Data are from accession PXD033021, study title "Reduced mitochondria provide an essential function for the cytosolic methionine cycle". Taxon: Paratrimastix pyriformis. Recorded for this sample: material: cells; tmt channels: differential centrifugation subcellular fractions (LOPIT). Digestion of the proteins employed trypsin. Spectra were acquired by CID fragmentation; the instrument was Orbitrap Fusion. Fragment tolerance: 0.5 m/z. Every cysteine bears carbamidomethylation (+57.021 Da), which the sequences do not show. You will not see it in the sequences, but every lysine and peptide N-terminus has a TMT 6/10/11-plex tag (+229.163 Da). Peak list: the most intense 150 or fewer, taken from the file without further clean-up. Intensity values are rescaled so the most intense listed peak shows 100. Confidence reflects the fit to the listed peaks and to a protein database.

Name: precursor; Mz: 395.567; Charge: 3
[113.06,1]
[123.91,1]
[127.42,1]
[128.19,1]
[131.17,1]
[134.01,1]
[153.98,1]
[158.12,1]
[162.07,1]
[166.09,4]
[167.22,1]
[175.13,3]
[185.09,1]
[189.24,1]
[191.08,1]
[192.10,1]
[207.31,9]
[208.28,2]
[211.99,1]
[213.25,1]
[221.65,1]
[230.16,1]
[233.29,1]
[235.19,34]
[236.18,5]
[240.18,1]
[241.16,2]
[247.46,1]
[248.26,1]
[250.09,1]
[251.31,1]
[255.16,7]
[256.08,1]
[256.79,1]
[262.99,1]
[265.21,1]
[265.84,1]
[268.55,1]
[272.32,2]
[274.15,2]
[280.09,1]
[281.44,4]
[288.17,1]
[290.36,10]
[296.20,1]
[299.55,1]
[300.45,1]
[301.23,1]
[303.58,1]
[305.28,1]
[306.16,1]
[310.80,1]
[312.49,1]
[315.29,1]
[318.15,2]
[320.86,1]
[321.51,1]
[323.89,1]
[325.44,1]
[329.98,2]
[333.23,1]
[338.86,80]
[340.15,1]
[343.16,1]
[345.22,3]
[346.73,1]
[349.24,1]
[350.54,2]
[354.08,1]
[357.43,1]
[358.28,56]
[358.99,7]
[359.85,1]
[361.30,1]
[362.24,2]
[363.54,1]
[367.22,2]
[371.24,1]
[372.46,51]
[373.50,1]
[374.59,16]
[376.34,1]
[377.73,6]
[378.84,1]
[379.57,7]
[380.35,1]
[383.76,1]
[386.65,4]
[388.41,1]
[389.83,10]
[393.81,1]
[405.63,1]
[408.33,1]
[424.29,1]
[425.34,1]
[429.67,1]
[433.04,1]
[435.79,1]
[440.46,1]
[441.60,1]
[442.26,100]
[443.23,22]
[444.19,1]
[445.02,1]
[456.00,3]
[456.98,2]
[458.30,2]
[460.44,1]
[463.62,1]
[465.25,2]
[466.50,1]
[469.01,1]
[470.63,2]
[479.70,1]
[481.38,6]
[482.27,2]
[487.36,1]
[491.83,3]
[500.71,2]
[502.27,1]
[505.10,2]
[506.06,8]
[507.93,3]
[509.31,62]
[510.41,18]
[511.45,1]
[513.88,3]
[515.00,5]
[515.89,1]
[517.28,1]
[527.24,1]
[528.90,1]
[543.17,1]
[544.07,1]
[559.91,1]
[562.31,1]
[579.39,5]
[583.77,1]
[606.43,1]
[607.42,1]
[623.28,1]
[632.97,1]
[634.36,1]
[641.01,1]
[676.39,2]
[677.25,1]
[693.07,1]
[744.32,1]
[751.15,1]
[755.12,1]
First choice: AAHPHPAVR, 0.99
Elemental formula: C50[13C]4H86N17[15N]O12 | Monoisotopic mass: 1183.6777 Da | Matched intensity: 60% | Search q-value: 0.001 | Order taken from the database: A1-H3, A7-V8
Annotation: 442.26: y4, 338.86: y6²⁺, 509.31: b3, 372.46: b5²⁺ or b2, 443.23: y4 13C, 510.41: b3 13C, 389.83: precursor-H2O³⁺, 290.36: y5²⁺, 506.06: b8²⁺, 255.16: b3²⁺, 481.38: a3, 579.39: y5, 175.13: y1, 345.22: y3, 676.39: y6, 677.25: y6 13C